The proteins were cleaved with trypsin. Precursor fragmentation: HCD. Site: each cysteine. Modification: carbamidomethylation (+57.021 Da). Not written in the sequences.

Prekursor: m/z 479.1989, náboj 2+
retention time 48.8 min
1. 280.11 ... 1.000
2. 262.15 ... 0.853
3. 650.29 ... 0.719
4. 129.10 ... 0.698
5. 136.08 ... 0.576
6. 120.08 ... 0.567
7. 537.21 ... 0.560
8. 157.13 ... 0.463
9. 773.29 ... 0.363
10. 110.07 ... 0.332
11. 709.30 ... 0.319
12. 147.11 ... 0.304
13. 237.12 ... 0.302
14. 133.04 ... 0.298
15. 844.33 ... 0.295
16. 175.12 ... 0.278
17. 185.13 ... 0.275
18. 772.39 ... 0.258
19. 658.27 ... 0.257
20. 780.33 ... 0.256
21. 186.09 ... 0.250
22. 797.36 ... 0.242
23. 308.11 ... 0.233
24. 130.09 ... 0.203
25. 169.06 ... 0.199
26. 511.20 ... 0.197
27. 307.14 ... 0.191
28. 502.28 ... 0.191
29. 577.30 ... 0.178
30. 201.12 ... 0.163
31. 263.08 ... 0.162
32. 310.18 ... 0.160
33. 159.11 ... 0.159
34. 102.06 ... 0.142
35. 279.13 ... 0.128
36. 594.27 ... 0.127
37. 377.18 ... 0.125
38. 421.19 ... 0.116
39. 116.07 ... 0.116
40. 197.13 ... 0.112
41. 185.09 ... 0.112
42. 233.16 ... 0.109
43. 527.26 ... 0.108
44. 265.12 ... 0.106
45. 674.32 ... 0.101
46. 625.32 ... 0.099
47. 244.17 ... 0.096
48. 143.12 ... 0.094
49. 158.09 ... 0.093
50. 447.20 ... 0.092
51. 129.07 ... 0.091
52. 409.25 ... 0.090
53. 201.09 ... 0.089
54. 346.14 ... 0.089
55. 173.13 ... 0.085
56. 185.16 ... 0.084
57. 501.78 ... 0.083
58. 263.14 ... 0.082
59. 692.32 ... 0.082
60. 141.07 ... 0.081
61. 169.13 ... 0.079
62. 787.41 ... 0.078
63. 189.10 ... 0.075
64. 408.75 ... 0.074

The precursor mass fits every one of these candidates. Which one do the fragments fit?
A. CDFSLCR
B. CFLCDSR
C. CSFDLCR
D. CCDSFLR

CFLCDSR (B). Matched b and y ions: 2 for A, 8 for B, 2 for C and 2 for D.

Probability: 0.98
Fragment matches: Imm-F (120.08), a1+ (133.04), y1-NH3+ (158.09), y1+ (175.12), y2+ (262.15), a2+ (280.11), b2+ (308.11), y3+ (377.18), b3+ (421.19), y4+ (537.21), y5+ (650.29), y6-NH3+ (780.33), y6+ (797.36)
Another precursor seems to contribute: IADFGM(+15.99)CK, charge 2, m/z 479.21; its peaks: y1+ (147.11), b2+ (185.13), y2+ (307.14), y4+ (511.20), y5+ (658.27), y6+ (773.29), y7+ (844.33)